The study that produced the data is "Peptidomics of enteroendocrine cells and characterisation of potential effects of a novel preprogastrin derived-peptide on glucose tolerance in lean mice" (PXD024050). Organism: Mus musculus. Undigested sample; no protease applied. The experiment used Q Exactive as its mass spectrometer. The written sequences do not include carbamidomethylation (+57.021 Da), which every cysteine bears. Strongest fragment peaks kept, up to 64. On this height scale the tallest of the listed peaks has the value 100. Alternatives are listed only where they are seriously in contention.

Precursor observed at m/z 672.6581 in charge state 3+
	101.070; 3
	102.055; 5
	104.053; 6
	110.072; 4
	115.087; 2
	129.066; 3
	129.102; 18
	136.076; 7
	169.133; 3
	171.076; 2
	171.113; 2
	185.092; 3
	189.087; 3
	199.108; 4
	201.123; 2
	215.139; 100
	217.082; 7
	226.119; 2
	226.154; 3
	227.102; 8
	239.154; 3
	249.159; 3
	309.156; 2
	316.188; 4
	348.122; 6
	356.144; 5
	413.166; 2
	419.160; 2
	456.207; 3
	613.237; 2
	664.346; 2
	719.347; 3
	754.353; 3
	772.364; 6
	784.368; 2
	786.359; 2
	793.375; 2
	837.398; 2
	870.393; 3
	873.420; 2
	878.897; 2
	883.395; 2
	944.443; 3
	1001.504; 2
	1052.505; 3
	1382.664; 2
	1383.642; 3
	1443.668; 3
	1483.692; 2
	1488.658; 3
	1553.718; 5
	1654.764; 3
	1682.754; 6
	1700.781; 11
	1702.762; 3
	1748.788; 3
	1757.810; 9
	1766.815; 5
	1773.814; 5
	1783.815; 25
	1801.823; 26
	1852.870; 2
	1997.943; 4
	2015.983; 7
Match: TDMAGPKATKSPEEGAETPV
Probability correct: 99%
Species: Mus musculus; Measured neutral mass: 2014.952 Da
Peak identities: y2+ at 215.139 | y3+ at 316.188 | b2+ at 217.082 | b3+ at 348.122 | b4+ at 419.160 | b8+ at 772.364 | b9+ at 873.420 | b10+ at 1001.504 | b14+ at 1443.668 | b17+ at 1700.781 | b18+ at 1801.823 | b8-H2O+ at 754.353 | b16-H2O+ at 1553.718 | b17-H2O+ at 1682.754 | b18-H2O+ at 1783.815 | a2+ at 189.087 | internal AG-CO at 101.070 | internal AG at 129.066 | internal TP-CO at 171.113 | internal SP at 185.092 | internal TP at 199.108 | internal AGP at 226.119 | internal PK at 226.154 | internal PE at 227.102 | internal PEE at 356.144 | internal PEEG at 413.166 | Imm-E at 102.055 | Imm-M at 104.053